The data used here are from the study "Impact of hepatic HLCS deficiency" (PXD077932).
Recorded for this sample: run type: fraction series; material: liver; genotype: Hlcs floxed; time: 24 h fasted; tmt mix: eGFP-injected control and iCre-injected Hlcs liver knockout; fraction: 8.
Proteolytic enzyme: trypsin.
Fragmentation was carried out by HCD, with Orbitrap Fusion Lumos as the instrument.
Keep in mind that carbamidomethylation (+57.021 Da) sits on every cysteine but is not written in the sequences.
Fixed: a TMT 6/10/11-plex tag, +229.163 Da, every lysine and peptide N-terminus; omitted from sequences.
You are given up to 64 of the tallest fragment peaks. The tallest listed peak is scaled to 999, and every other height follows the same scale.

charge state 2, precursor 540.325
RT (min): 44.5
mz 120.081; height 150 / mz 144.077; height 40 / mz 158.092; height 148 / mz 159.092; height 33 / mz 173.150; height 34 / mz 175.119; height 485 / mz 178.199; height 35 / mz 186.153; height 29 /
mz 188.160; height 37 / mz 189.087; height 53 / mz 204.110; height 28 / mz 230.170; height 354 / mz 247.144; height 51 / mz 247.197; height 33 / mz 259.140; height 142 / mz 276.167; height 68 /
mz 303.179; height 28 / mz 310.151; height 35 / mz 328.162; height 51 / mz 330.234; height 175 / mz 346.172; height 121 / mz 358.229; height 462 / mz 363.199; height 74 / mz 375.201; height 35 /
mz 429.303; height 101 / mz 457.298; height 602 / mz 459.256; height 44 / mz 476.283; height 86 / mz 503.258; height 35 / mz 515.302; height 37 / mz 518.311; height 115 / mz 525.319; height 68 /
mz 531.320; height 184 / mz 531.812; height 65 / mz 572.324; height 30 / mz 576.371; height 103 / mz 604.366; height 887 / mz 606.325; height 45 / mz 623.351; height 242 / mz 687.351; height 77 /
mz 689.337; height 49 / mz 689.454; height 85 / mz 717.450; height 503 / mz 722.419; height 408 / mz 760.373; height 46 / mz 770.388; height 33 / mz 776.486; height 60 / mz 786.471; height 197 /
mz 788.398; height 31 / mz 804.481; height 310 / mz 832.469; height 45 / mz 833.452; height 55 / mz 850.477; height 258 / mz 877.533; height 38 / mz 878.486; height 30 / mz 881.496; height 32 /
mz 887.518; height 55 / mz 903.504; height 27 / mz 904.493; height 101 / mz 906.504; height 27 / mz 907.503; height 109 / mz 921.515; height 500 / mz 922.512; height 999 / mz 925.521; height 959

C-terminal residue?
That is arginine (R).

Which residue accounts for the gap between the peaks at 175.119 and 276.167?
That is a gap of 101.048, so it matches threonine (T) (residue mass 101.048).

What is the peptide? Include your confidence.
QVFLSTR - 99%

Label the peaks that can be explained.
m/z 120.081: imm. F
m/z 158.092: y1-NH3
m/z 175.119: y1
m/z 189.087: internal ST
m/z 230.170: whole tag
m/z 247.144: internal VF
m/z 259.140: y2-NH3
m/z 276.167: y2
m/z 330.234: a1
m/z 346.172: y3-NH3
m/z 358.229: b1
m/z 363.199: y3
m/z 429.303: a2
m/z 457.298: b2
m/z 459.256: y4-NH3
m/z 476.283: y4
m/z 531.320: precursor-H2O++
m/z 531.812: precursor-NH3++
m/z 576.371: a3
m/z 604.366: b3
m/z 606.325: y5-NH3
m/z 623.351: y5
m/z 689.454: a4
m/z 717.450: b4
m/z 722.419: y6
m/z 776.486: a5
m/z 786.471: b5-H2O
m/z 804.481: b5
m/z 887.518: b6-H2O

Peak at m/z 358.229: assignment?
The peak at m/z 358.229 comes from b1, that is, the first residue (Q), charge 1+.